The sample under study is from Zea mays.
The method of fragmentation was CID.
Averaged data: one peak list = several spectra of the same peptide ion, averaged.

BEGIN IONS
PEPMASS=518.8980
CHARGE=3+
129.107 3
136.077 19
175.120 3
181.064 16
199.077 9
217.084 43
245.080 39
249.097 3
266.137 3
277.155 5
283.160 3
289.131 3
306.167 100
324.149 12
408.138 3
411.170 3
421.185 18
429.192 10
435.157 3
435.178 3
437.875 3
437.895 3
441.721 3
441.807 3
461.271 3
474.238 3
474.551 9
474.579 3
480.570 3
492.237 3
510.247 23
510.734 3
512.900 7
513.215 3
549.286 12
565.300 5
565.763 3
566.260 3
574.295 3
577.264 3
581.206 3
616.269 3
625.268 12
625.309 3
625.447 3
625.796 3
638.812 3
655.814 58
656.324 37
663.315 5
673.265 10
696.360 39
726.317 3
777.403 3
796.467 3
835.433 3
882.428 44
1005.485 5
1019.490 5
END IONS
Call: DEYQHWFKDMR, probability 99%
Mods: none | Chemical formula: C70H95N19O20S | Theoretical neutral mass: 1553.6721 Da | Matched intensity: 79%
What each peak is: 136.077: imm Y; 175.120: y1; 217.084: a2; 245.080: b2; 266.137: y4-H2O 2+; 289.131: y2-NH3; 306.167: y2; 324.149: int. HW; 408.138: b3; 421.185: y3; 429.192: int. YQH; 441.721: y6 2+; 510.247: y7 2+; 512.900: p-H2O 3+; 513.215: p-NH3 3+; 549.286: y4; 565.763: y8-NH3 2+; 566.260: y8-NH3 2+ iso1; 574.295: y8 2+; 616.269: b9-H2O 2+; 625.268: b9 2+; 655.814: y9 2+; 656.324: y9 2+ iso1; 673.265: b5; 696.360: y5; 882.428: y6; 1019.490: y7